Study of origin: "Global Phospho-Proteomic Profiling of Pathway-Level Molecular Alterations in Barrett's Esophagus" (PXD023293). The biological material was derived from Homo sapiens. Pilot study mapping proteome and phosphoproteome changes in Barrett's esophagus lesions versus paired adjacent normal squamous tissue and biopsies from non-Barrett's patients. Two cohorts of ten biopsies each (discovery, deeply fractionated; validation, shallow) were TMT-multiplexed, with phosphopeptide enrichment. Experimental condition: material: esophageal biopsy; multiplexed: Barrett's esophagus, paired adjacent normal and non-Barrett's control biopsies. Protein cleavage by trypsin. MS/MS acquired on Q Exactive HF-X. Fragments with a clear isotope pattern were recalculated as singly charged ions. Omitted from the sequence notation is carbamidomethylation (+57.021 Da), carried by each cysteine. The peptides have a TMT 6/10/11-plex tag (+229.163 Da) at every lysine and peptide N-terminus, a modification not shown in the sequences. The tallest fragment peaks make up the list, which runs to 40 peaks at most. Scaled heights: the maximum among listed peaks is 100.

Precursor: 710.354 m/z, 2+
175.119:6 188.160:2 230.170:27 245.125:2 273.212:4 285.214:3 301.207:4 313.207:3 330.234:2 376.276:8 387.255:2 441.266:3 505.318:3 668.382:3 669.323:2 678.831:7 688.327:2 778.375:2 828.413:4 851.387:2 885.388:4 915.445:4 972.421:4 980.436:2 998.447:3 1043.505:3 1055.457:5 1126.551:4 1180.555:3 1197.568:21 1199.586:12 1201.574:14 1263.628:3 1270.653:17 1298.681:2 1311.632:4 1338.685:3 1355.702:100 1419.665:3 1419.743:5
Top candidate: M[+15.9949]QSCYEK - probable, 90%
Elemental formula: C54[13C]8H100N12[15N]2O19S2
Monoisotopic mass: 1418.6940 Da
Cleavages seen: 6 of 6
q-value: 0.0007
From protein: Protein Niban 2 (NIBAN2, Q96TA1)
Protein's organism: Homo sapiens
Precursor neutral mass: 1418.693 Da
Identified fragments:
mz,ion
376.28,y1
505.32,y2
668.38,y3
828.41,y4
915.45,y5
1043.51,y6
441.27,b2-64
688.33,b4-64
851.39,b5-64
980.44,b6-64
230.17,tag ion